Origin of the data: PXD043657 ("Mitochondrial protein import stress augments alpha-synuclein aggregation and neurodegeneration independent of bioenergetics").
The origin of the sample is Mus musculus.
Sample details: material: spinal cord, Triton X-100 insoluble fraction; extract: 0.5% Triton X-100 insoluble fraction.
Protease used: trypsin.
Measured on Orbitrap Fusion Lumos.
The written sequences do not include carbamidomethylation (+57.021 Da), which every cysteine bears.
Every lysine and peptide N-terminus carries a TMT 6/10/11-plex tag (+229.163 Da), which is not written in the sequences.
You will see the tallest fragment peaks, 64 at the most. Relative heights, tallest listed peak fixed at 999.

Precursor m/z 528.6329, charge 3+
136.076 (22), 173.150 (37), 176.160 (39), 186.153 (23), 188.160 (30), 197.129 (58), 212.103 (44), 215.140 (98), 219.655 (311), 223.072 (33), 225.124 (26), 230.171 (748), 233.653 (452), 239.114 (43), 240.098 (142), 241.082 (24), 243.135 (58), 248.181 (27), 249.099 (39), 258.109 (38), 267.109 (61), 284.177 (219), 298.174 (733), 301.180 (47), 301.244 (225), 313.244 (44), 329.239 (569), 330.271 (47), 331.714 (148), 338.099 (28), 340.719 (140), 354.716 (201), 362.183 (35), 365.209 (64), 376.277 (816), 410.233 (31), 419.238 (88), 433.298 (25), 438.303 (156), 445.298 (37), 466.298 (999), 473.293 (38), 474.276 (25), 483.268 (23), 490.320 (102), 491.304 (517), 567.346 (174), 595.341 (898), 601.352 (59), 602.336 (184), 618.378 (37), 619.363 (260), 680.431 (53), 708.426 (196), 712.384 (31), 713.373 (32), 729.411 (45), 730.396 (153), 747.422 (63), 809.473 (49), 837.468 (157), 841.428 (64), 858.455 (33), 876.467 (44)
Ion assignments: 376.28 = y_1, 491.30 = y_2, 619.36 = y_3, 747.42 = y_4, 876.47 = y_5, 329.24 = b_1, 466.30 = b_2, 233.65 = b_2^2, 595.34 = b_3, 298.17 = b_3^2, 708.43 = b_4, 354.72 = b_4^2, 837.47 = b_5, 419.24 = b_5^2, 483.27 = b_6^2, 473.29 = y_2-H2O, 474.28 = y_2-NH3, 601.35 = y_3-H2O, 602.34 = y_3-NH3, 729.41 = y_4-H2O, 730.40 = y_4-NH3, 858.46 = y_5-H2O, 410.23 = b_5-H2O^2, 301.24 = a_1, 438.30 = a_2, 567.35 = a_3, 680.43 = a_4, 809.47 = a_5, 215.14 = int EL-CO, 225.12 = int EL-H2O, 239.11 = int HE-CO, 240.10 = int EQ-H2O, 243.14 = int EL, 249.10 = int HE-H2O, 258.11 = int EQ, 267.11 = int HE, 230.17 = intact tag
Call: VHELEQQN(+0.98)K, 0.99
PTMs: deamidation on N8; Calculated mass: 1582.8721 Da; Share of listed intensity explained: 83%; Species: Mus musculus; Measured neutral mass: 1582.877 Da